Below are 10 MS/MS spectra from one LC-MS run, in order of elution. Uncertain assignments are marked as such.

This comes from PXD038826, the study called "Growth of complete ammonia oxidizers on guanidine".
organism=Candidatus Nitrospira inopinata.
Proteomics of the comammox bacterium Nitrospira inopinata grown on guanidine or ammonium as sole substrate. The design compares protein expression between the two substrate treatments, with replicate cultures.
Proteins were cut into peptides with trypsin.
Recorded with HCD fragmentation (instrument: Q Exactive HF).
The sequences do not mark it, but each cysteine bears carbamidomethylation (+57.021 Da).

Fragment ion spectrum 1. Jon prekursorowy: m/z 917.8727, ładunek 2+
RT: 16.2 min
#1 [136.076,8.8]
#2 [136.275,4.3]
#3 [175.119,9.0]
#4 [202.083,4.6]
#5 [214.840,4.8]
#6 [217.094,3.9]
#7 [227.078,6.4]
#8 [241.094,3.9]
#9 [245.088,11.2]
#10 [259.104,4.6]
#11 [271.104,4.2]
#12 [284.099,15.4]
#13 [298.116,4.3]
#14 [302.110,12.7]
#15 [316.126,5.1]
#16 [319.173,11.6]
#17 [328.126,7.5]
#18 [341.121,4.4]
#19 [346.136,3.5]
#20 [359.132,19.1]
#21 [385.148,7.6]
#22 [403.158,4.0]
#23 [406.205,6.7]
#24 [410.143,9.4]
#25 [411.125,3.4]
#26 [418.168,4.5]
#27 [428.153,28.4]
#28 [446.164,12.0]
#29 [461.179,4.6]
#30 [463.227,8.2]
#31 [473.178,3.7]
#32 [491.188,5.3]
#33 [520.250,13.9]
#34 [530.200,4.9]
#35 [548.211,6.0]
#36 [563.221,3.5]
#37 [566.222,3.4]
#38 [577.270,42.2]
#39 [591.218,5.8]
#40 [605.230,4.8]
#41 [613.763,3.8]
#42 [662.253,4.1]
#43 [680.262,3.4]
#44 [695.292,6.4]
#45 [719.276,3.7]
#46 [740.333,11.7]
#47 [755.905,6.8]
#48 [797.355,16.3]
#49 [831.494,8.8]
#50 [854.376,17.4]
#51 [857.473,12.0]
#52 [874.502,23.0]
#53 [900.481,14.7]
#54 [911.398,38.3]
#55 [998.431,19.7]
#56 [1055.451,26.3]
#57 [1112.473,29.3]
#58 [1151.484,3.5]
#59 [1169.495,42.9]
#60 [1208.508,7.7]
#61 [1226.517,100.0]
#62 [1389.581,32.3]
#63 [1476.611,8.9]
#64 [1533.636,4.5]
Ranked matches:
#1 [+43.0058]-GGSGGSYGGGGSGGGYGGGSGSR	leaning, 75%
#2 something unlisted	doubtful, 25%
Ion assignments:
  136.076 imm(Y)
  175.119 y_1
  202.083 int(GSG)
  217.094 a_3
  227.078 b_3-H2O
  245.088 b_3
  259.104 int(GSGG)
  284.099 b_4-H2O
  302.110 b_4
  319.173 y_3
  341.121 b_5-H2O
  359.132 b_5
  406.205 y_4
  418.168 a_6
  428.153 b_6-H2O
  446.164 b_6
  463.227 y_5
  520.250 y_6
  577.270 y_7
  591.218 b_7-H2O
  613.763 y_16^2+
  695.292 y_17^2+
  740.333 y_8
  797.355 y_9
  854.376 y_10
  911.398 y_11
  998.431 y_12
  1055.451 y_13
  1112.473 y_14
  1151.484 y_15-H2O
  1169.495 y_15
  1208.508 y_16-H2O
  1226.517 y_16
  1389.581 y_17
  1476.611 y_18
  1533.636 y_19

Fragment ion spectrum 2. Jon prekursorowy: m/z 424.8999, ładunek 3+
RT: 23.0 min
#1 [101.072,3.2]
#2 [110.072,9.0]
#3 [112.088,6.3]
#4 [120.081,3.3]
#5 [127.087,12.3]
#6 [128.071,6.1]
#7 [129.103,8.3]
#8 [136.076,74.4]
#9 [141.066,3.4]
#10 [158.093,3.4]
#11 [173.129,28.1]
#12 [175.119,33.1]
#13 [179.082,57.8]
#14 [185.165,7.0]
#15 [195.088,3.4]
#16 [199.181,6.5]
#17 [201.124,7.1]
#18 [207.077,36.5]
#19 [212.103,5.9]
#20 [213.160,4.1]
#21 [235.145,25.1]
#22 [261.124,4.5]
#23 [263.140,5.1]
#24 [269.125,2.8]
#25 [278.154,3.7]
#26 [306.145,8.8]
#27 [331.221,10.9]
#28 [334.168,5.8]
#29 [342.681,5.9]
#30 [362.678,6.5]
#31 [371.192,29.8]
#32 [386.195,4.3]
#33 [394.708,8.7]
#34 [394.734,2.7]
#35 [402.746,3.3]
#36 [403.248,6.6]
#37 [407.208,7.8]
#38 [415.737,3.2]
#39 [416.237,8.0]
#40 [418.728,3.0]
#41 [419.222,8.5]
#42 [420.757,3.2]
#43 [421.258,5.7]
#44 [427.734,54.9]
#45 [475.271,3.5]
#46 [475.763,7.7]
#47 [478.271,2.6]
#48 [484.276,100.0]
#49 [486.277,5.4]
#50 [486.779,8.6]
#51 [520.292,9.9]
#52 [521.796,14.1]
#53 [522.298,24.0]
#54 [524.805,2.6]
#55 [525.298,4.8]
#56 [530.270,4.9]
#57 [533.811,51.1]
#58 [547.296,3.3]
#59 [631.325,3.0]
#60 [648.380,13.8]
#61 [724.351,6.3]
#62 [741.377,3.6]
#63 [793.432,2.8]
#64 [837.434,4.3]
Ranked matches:
#1 [+43.0058]-YVILGHSERR	fairly confident, 90%
Ion assignments:
  110.072 imm(H)
  112.088 imm(R-NH3)
  136.076 imm(Y)
  158.093 y_1-NH3
  175.119 y_1
  179.082 a_1
  185.165 int(VI-CO)
  195.088 int(GH)
  207.077 b_1
  213.160 int(VI)
  278.154 a_2
  306.145 b_2
  331.221 y_2
  334.168 y_5-NH3^2+
  342.681 y_5^2+
  362.678 y_6-NH3^2+
  371.192 y_6^2+
  418.728 y_7-H2O^2+
  421.258 int(ILGH)
  427.734 y_7^2+
  475.271 y_8-H2O^2+
  475.763 y_8-NH3^2+
  484.276 y_8^2+
  524.805 y_9-H2O^2+
  525.298 y_9-NH3^2+
  530.270 y_4-NH3
  533.811 y_9^2+
  547.296 y_4
  724.351 y_6-NH3
  741.377 y_6
  837.434 y_7-NH3

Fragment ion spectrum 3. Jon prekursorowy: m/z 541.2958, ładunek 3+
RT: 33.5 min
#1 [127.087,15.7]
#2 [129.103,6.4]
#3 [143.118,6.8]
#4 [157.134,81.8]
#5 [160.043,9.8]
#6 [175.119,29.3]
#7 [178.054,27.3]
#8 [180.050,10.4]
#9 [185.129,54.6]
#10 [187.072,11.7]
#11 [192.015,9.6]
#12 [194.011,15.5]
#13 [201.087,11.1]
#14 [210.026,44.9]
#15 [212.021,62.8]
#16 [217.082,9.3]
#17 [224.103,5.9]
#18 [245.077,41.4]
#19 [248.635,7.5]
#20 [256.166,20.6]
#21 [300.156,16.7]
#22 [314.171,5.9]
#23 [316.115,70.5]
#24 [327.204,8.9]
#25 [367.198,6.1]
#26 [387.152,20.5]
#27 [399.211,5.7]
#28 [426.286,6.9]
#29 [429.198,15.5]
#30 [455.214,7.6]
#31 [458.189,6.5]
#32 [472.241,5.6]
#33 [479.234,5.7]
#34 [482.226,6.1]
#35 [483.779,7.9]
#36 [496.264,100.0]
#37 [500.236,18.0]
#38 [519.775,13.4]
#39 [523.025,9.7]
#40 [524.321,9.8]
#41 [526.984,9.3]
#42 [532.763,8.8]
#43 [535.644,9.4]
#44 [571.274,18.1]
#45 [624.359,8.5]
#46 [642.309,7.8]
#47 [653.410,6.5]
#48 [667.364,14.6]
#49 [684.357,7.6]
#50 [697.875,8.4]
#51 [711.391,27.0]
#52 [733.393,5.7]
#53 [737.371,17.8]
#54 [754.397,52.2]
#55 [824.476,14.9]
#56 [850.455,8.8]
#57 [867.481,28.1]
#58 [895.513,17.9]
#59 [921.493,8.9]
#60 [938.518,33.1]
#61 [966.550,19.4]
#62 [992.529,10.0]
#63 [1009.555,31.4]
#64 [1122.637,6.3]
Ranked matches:
#1 LADEALAALSK[+43.0058]PSHR	fairly confident, 90%
Ion assignments:
  157.134 a_2
  175.119 y_1
  185.129 b_2
  187.072 int(AD)
  201.087 int(EA)
  217.082 int(DE-CO)
  245.077 int(DE)
  248.635 y_4^2+
  256.166 int(ALA)
  300.156 b_3
  314.171 int(EAL)
  316.115 int(ADE)
  327.204 int(ALAA)
  387.152 int(ADEA)
  399.211 y_3
  429.198 b_4
  472.241 a_5
  479.234 y_4-NH3
  482.226 b_5-H2O
  496.264 y_4
  500.236 b_5
  667.364 y_5
  684.357 b_7
  754.397 y_6
  867.481 y_7
  921.493 y_8-NH3
  938.518 y_8
  992.529 y_9-NH3
  1009.555 y_9
  1122.637 y_10

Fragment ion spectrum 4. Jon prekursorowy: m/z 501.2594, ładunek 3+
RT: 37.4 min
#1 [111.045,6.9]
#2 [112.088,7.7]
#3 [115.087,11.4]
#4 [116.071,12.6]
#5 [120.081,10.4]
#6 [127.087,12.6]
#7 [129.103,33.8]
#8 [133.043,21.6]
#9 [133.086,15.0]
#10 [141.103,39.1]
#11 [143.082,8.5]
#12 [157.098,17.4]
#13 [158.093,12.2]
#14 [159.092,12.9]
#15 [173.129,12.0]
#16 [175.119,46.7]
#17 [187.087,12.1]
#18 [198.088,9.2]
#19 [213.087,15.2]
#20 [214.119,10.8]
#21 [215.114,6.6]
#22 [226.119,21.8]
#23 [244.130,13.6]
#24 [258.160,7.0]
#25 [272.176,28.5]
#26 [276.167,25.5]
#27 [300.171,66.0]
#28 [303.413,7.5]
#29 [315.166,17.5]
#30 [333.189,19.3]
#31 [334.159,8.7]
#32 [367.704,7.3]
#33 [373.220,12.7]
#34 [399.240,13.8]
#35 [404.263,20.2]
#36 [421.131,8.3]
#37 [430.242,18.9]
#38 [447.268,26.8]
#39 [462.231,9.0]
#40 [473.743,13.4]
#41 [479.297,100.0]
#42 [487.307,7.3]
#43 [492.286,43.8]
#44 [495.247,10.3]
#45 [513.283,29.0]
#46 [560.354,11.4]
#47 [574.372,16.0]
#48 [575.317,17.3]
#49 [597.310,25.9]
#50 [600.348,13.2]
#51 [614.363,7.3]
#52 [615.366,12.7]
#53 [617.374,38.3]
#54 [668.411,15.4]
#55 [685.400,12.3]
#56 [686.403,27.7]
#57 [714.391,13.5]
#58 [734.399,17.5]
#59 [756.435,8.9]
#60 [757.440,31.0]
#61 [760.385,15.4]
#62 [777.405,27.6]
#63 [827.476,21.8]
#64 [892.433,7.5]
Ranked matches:
#1 LWVNPDCGLK[+43.0058]TR	fairly confident, 90%
Ion assignments:
  112.088 imm(R-NH3)
  133.043 imm(C(cam))
  158.093 y_1-NH3
  159.092 imm(W)
  175.119 y_1
  258.160 y_2-H2O
  272.176 a_2
  276.167 y_2
  300.171 b_2
  399.240 b_3
  430.242 y_3-NH3
  447.268 y_3
  495.247 y_8^2+
  513.283 b_4
  560.354 y_4
  600.348 y_5-NH3
  617.374 y_5
  760.385 y_6-NH3
  777.405 y_6
  892.433 y_7

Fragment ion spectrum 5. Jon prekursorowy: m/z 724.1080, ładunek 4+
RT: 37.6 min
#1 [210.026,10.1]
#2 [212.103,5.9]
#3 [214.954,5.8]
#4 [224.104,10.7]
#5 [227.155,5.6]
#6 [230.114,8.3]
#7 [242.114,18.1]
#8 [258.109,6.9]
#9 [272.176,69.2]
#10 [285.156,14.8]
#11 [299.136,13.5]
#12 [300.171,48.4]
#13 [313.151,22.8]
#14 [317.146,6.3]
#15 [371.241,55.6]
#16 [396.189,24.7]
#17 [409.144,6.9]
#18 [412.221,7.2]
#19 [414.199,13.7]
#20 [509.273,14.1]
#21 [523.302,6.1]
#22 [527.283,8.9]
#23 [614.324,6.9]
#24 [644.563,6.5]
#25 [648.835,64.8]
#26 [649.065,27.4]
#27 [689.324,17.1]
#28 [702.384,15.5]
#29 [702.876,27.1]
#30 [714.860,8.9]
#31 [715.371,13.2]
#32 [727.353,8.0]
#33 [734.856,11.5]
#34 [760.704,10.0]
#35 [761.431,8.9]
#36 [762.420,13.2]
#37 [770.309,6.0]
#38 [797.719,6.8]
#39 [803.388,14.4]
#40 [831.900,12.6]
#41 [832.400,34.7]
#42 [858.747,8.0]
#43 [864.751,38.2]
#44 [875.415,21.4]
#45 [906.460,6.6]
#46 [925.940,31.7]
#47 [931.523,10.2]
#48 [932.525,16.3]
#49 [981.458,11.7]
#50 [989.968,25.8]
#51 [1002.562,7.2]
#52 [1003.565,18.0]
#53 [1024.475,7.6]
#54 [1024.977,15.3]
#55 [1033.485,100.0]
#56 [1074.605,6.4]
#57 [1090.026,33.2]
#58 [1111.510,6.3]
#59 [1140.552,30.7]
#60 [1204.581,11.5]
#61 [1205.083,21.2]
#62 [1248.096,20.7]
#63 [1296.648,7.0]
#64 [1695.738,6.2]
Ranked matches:
#1 IWPSGATISQTSGHGDFRSPWHDVPR with an M+2 precursor	confident, 99%
Ion assignments:
  212.103 int(QT-H2O)
  224.104 int(PSG-H2O)
  230.114 int(QT)
  242.114 int(PSG)
  272.176 y_2
  299.136 int(SQT-H2O)
  300.171 b_2
  313.151 int(PSGA)
  317.146 int(SQT)
  371.241 y_3
  414.199 int(PSGAT)
  527.283 int(PSGATI)
  648.835 y_10^2+
  689.324 y_18^3+
  734.856 y_12^2+
  760.704 y_20^3+
  803.388 y_13^2+
  831.900 y_14^2+
  832.400 y_23^3+
  864.751 y_24^3+
  875.415 y_15^2+
  906.460 y_7
  925.940 y_16^2+
  981.458 y_17-NH3^2+
  989.968 y_17^2+
  1024.475 y_18-H2O^2+
  1024.977 y_18-NH3^2+
  1033.485 y_18^2+
  1090.026 y_19^2+
  1140.552 y_20^2+
  1204.581 y_22^2+
  1205.083 y_22^2+ iso1
  1248.096 y_23^2+

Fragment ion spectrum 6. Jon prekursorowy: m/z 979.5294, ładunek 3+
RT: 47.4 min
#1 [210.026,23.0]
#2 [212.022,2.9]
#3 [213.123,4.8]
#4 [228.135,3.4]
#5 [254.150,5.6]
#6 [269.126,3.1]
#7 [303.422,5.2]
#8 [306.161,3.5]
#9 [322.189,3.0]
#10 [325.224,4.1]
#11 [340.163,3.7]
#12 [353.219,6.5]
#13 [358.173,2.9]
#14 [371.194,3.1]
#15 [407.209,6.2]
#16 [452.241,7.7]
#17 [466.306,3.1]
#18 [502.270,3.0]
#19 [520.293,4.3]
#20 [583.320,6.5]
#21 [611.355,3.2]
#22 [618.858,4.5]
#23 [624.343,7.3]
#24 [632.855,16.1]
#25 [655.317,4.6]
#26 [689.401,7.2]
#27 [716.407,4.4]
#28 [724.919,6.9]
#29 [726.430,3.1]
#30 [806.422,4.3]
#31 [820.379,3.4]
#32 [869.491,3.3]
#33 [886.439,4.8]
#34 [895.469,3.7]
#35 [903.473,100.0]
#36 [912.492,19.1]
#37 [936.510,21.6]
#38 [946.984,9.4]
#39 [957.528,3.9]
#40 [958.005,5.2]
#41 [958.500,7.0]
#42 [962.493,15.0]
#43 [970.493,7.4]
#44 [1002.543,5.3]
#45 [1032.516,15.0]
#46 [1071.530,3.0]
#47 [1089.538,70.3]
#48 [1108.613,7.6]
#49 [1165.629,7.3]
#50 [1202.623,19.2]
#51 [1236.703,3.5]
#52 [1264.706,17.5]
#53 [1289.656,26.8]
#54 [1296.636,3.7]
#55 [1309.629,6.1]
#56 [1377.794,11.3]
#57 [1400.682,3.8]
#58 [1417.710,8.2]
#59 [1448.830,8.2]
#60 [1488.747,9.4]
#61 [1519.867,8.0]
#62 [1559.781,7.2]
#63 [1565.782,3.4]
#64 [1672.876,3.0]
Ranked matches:
#1 GRLVEK[+43.0058]GEPVGVIAAQSIGEPGTQLTMR	fairly confident, 90%
Ion assignments:
  254.150 int(PVG)
  306.161 y_2
  340.163 int(EK[+43.0058]G-H2O)
  353.219 int(PVGV)
  358.173 int(EK[+43.0058]G)
  407.209 y_3
  452.241 y_8^2+
  466.306 int(PVGVI)
  520.293 y_4
  583.320 b_11^2+
  624.343 b_12-NH3^2+
  632.855 b_12^2+
  689.401 b_13^2+
  716.407 b_14-NH3^2+
  724.919 b_14^2+
  726.430 b_6
  806.422 y_7
  886.439 y_8-NH3
  895.469 b_8-NH3
  903.473 y_8
  912.492 b_8
  1032.516 y_9
  1071.530 y_10-H2O
  1089.538 y_10
  1108.613 b_10
  1165.629 b_11
  1202.623 y_11
  1236.703 a_12
  1264.706 b_12
  1289.656 y_12
  1377.794 b_13
  1400.682 y_13-NH3
  1417.710 y_13
  1448.830 b_14
  1488.747 y_14
  1519.867 b_15
  1559.781 y_15
  1672.876 y_16

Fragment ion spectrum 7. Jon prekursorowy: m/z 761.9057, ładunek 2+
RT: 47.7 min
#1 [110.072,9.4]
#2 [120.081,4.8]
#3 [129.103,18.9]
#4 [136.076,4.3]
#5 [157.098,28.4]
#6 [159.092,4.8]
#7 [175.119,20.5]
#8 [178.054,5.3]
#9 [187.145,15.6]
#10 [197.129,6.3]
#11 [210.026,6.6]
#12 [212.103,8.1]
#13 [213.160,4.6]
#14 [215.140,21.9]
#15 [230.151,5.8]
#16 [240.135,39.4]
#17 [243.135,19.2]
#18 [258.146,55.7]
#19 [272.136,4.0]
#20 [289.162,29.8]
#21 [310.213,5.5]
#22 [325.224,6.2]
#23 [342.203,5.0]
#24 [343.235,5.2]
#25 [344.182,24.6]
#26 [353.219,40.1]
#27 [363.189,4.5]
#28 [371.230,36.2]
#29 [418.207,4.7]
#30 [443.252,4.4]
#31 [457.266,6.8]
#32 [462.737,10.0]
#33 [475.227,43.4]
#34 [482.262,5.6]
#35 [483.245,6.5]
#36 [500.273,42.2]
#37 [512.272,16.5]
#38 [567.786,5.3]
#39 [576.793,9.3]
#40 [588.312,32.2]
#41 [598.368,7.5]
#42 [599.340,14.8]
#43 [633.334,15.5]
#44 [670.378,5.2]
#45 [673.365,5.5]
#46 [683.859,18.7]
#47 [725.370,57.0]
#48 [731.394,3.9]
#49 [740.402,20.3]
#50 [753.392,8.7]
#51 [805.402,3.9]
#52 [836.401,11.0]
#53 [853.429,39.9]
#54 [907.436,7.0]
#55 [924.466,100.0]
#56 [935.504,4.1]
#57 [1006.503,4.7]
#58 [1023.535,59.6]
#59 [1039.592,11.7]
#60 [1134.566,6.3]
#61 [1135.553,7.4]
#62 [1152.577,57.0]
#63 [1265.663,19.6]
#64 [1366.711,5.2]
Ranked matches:
#1 [+43.0058]-LTLEVAQHLGENR	fairly confident, 90%
Ion assignments:
  110.072 imm(H)
  129.103 a_1
  157.098 b_1
  175.119 y_1
  187.145 int(TL-CO)
  197.129 int(TL-H2O)
  215.140 int(TL)
  230.151 a_2
  240.135 b_2-H2O
  243.135 int(LE)
  258.146 b_2
  272.136 y_2-NH3
  289.162 y_2
  342.203 int(LEV)
  343.235 a_3
  344.182 int(TLE)
  353.219 b_3-H2O
  363.189 y_6^2+
  371.230 b_3
  418.207 y_3
  443.252 int(TLEV)
  462.737 y_8^2+
  475.227 y_4
  482.262 b_4-H2O
  500.273 b_4
  512.272 y_9^2+
  567.786 y_10-H2O^2+
  576.793 y_10^2+
  588.312 y_5
  599.340 b_5
  633.334 y_11^2+
  670.378 b_6
  683.859 y_12^2+
  725.370 y_6
  753.392 prec-NH3^2+
  836.401 y_7-NH3
  853.429 y_7
  907.436 y_8-NH3
  924.466 y_8
  935.504 b_8
  1006.503 y_9-NH3
  1023.535 y_9
  1134.566 y_10-H2O
  1135.553 y_10-NH3
  1152.577 y_10
  1265.663 y_11
  1366.711 y_12

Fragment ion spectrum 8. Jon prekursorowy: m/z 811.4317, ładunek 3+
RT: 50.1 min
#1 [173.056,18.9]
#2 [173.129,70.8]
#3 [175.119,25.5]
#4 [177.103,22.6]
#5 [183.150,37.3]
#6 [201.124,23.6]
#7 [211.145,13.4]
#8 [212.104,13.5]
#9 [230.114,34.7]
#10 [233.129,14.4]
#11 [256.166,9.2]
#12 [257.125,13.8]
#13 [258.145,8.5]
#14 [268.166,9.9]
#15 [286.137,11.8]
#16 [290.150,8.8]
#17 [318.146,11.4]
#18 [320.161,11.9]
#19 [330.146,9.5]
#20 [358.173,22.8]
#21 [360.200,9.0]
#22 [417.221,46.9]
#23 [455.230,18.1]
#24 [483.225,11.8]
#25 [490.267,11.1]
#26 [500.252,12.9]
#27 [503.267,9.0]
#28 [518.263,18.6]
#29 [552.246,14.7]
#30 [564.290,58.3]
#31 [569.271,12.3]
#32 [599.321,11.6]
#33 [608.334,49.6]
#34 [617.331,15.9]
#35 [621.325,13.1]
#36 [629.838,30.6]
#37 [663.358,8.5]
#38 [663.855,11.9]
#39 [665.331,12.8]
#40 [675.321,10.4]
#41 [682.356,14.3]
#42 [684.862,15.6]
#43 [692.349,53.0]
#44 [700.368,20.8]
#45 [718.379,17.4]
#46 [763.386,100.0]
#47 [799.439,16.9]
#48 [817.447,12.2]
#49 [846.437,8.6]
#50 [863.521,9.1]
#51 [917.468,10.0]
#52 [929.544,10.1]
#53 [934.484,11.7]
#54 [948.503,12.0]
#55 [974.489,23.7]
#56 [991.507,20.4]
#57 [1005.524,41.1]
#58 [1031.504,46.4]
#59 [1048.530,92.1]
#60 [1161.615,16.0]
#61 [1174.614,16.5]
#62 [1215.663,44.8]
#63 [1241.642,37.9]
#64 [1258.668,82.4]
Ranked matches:
#1 SIGPYSLVTQQPLGGK[+43.0058]AQFGGQR	fairly confident, 90%
Ion assignments:
  173.129 a_2
  175.119 y_1
  183.150 int(PL-CO)
  201.124 b_2
  211.145 int(PL)
  212.104 int(TQ-H2O)
  230.114 int(TQ)
  257.125 int(QQ)
  258.145 b_3
  268.166 int(IGP)
  318.146 int(GPY)
  358.173 int(TQQ)
  360.200 y_3
  417.221 y_4
  455.230 int(TQQP)
  490.267 a_5
  500.252 b_5-H2O
  518.263 b_5
  564.290 y_5
  621.325 y_12-NH3^2+
  629.838 y_12^2+
  675.321 y_6-NH3
  692.349 y_6
  700.368 b_7-H2O
  718.379 b_7
  763.386 y_7
  799.439 b_8-H2O
  817.447 b_8
  917.468 y_8-NH3
  934.484 y_8
  974.489 y_9-NH3
  991.507 y_9
  1031.504 y_10-NH3
  1048.530 y_10
  1161.615 y_11
  1174.614 b_11
  1241.642 y_12-NH3
  1258.668 y_12

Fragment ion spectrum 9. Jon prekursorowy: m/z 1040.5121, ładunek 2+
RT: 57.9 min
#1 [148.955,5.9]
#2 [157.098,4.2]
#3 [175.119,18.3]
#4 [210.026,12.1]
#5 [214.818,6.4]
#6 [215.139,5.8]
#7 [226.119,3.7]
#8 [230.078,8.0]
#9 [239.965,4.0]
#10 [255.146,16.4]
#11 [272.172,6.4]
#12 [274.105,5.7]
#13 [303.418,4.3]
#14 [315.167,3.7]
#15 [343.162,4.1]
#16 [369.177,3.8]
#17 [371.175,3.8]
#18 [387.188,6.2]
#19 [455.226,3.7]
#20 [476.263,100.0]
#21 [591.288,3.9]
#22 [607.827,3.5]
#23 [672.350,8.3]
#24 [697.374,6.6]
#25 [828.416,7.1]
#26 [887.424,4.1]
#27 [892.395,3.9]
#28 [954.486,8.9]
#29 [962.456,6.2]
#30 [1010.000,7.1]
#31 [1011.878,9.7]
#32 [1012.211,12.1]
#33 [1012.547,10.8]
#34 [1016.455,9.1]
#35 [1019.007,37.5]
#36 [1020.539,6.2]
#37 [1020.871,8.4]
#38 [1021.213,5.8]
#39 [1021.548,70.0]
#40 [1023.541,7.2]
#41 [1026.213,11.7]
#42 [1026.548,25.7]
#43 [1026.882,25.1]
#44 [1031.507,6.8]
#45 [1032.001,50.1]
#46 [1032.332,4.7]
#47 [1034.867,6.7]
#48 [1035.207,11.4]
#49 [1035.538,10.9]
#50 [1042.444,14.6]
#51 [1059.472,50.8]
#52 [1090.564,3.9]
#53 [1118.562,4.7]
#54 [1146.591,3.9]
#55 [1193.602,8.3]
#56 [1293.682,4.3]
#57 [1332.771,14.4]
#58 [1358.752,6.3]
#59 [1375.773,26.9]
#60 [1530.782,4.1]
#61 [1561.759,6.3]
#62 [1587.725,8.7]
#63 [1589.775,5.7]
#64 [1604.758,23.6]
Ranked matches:
#1 ETLAGSRE[+43.9898]GNGFILDGFPR	doubtful, 25%
#2 E[+43.9898]TLAGSREGNGFILDGFPR	doubtful, 10%
#3 something unlisted	leaning, 65%
Same sequence; the site is what is uncertain.
Ion assignments, assuming the first:
  175.119 y_1
  215.139 int(TL)
  255.146 y_2-NH3
  272.172 y_2
  476.263 y_4
  591.288 y_5
  1021.548 y_9
  1031.507 prec-H2O^2+
  1032.001 prec-NH3^2+
  1042.444 b_10-NH3
  1059.472 b_10
  1118.562 y_10-NH3
  1587.725 b_15-NH3
  1604.758 b_15

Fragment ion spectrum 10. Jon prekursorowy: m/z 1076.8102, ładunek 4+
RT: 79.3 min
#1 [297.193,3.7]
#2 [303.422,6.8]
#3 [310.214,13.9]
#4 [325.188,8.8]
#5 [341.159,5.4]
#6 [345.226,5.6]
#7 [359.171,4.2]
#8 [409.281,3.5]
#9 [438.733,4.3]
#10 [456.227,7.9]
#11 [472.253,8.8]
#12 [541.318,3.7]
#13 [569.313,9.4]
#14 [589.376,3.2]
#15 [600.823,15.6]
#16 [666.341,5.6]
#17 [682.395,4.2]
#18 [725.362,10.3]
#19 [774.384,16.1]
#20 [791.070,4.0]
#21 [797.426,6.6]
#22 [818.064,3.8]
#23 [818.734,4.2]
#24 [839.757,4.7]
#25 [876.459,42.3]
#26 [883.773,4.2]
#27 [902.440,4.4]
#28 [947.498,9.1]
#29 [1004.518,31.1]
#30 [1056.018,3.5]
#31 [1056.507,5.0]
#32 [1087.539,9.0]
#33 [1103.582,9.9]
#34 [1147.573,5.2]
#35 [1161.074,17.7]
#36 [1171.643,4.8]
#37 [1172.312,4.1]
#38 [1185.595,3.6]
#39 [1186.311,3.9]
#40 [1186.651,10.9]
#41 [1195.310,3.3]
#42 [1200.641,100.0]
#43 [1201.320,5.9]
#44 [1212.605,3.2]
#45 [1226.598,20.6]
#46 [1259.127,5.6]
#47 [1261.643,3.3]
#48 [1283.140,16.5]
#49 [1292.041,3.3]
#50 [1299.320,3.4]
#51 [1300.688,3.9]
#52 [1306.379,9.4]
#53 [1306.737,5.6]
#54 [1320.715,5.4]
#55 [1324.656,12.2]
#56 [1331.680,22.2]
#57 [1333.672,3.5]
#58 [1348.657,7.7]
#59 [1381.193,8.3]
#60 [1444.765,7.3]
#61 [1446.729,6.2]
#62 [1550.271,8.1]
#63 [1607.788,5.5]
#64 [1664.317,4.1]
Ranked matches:
#1 VLPVPLMNIIN[+0.9840]GGAHADNRLDLQEFMIMPVGAPTFGEGLR	leaning, 80%
#2 something unlisted	doubtful, 20%
Ion assignments:
  310.214 b_3
  325.188 int(PVGA)
  345.226 y_3
  409.281 b_4
  438.733 y_8^2+
  456.227 int(PLMN)
  569.313 int(PLMNI)
  600.823 y_12^2+
  666.341 y_13^2+
  682.395 int(PLMNII)
  876.459 y_8
  947.498 y_9
  1004.518 y_10
  1103.582 y_11
  1147.573 y_32^3+
  1185.595 y_33^3+
  1200.641 y_12
  1299.320 y_36^3+
  1331.680 y_13
  1444.765 y_14
  1550.271 y_29^2+
  1607.788 y_30^2+
  1664.317 y_31^2+